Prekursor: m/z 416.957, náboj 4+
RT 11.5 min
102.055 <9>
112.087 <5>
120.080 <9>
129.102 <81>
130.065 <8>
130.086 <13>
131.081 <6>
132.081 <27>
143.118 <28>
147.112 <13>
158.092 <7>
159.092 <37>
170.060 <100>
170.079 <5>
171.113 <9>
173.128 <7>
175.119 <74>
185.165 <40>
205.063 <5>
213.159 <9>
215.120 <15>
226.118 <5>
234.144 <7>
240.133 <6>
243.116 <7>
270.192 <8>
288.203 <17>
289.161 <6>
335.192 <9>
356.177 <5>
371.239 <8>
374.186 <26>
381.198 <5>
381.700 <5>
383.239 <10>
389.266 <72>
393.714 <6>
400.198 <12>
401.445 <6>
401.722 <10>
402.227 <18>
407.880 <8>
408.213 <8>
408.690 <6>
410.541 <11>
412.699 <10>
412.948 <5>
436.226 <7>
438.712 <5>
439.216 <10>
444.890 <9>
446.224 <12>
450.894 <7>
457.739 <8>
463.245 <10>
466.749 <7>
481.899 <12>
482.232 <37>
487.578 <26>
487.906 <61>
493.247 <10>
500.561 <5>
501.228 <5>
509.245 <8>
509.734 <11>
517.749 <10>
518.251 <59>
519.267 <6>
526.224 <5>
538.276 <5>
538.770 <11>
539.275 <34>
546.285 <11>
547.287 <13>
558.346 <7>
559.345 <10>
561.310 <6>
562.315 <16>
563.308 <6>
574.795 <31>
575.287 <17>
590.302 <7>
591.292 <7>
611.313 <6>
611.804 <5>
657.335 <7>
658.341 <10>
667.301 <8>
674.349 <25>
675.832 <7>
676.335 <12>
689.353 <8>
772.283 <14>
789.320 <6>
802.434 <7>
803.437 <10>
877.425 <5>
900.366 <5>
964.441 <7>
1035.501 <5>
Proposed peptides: {"WQEERMDKVQTSK": "high, 90%"}
Calculated monoisotopic mass: 1663.7988 Da
Intensity explained: 18%
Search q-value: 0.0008
Source protein: Alpha-2-macroglobulin domain protein (Amuc_1565, B2ULJ9)
Protein positions: 479-491
Taxon: Akkermansia muciniphila
Residues whose order the peaks leave open: W1-Q2, E4-K8
Ion assignments:
mz,ion
102.055,E immonium
112.087,R-17 immonium
129.102,y1-18
130.086,y1-17
147.112,y1
159.092,W immonium
234.144,y2
335.192,y3
407.880,y10(3+)
408.213,y10(3+) M+1
412.699,parent-17(4+)
412.948,parent-17(4+) M+1
446.224,y4-17
450.894,y11(3+)
463.245,y4
538.276,y9-17(2+)
562.315,y5
611.313,y10(2+)
675.832,y11(2+)

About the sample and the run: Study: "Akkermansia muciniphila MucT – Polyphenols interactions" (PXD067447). Species sampled: Akkermansia muciniphila ATCC BAA-835. Conditions of this sample: strain: MucT (ATCC BAA-835); material: cells; medium: basal medium; treatment: vehicle control; time: 21 h. Proteolysis was carried out with trypsin. The peptide ions were fragmented by HCD; the mass spectrometer was Orbitrap Exploris 480.